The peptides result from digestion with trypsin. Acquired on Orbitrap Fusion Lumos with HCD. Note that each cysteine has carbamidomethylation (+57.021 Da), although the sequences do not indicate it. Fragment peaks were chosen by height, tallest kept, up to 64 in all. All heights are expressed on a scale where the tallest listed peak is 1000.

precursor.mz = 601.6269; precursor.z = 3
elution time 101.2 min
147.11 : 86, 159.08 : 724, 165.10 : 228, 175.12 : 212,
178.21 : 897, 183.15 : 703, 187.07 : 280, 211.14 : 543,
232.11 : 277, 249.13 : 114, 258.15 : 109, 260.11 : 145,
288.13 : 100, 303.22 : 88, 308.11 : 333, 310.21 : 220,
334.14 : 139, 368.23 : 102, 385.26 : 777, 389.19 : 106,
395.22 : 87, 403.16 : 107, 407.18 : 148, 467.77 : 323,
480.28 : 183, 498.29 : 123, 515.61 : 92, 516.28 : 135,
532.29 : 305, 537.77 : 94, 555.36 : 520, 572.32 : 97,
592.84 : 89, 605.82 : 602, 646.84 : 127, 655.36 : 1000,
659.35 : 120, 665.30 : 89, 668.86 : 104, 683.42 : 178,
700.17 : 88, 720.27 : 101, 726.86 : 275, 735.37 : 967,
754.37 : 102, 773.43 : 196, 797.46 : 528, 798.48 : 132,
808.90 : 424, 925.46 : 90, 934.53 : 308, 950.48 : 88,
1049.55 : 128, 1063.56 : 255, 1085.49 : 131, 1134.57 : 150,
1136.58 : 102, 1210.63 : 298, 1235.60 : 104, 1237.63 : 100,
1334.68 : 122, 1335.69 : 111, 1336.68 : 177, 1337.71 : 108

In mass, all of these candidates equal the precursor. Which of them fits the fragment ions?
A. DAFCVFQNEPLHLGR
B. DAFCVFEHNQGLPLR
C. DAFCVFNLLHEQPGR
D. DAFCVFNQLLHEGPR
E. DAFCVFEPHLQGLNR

Answer: B

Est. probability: 0.99
Matched peaks:
175.12  y1
385.26  y3
555.36  y5
683.42  y6
797.46  y7
934.53  y8
467.77  y8²⁺
1063.56  y9
532.29  y9²⁺
1210.63  y10
605.82  y10²⁺
655.36  y11²⁺
735.37  y12²⁺
808.90  y13²⁺
187.07  b2
334.14  b3
368.23  y3-NH3
646.84  y11-NH3²⁺
726.86  y12-NH3²⁺
159.08  a2
183.15  internal-LP-CO
211.14  internal-LP
232.11  internal-CV-CO
260.11  internal-CV
308.11  internal-FC
407.18  internal-FCV